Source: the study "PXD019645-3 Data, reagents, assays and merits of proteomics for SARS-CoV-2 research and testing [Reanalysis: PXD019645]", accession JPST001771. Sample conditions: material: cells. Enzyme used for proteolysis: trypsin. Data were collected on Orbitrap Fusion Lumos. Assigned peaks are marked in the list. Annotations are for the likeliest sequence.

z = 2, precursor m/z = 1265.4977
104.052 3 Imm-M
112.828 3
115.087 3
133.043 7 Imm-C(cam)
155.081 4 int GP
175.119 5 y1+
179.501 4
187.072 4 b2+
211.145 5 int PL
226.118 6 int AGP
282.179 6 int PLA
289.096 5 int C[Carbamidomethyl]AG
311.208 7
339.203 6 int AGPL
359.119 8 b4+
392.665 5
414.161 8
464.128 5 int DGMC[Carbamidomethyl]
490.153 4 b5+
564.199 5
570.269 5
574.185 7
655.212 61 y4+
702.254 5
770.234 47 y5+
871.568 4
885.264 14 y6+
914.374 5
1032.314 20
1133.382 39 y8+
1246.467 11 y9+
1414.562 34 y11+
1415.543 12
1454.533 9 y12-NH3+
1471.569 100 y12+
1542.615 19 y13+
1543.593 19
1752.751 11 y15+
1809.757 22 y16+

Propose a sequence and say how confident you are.
GEDGMC[Carbamidomethyl]AGPLAGPALTFDDC[Carbamidomethyl]C[Carbamidomethyl]C[Carbamidomethyl]R
Confidence: confident, 99%
Lower-ranked matches: none found

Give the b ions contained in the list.
b2, b4 and b5.

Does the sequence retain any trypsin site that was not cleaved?
No site was missed.